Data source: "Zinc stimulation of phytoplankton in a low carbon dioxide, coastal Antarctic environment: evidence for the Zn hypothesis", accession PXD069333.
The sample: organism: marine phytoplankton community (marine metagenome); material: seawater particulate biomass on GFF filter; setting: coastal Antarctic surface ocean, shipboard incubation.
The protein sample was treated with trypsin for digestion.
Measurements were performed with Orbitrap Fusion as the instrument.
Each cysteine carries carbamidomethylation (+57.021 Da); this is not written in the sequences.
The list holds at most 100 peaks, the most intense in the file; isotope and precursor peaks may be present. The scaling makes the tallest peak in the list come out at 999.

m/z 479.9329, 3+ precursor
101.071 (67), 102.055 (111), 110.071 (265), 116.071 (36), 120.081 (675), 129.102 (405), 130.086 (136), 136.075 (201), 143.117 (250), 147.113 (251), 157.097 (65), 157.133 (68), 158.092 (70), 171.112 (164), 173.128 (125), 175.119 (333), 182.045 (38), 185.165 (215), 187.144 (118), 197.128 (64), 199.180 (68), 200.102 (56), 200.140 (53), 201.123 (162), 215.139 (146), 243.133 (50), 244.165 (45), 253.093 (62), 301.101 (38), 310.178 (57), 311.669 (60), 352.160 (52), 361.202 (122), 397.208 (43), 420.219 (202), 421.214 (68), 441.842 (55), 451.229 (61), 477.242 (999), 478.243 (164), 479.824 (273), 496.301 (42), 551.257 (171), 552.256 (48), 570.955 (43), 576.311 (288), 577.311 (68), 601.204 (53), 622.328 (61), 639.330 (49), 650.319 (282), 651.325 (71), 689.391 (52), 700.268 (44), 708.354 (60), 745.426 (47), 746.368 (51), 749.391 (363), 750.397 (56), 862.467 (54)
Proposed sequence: AQVHDVVLVGGSTR
Posterior probability: 0.99
Modifications: none; Molecular formula: C61H104N20O20; Theoretical neutral mass: 1436.7736 Da; Matched intensity: 51%; Backbone bonds with an ion: 8 of 13; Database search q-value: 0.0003
Fragment annotation: 101.071 (immonium Q) | 110.071 (immonium H) | 129.102 (int VG-CO) | 157.097 (int VG) | 158.092 (y(1)-NH3) | 175.119 (y(1)) | 200.102 (b(2)) | 253.093 (int HD) | 352.160 (int VHD) | 420.219 (y(4)) | 451.229 (int VHDV) | 477.242 (y(5)) | 478.243 (y(5) 13C) | 551.257 (b(5)) | 552.256 (b(5) 13C) | 576.311 (y(6)) | 577.311 (y(6) 13C) | 622.328 (a(6)) | 650.319 (b(6)) | 651.325 (b(6) 13C) | 689.391 (y(7)) | 749.391 (b(7)) | 750.397 (b(7) 13C) | 862.467 (b(8))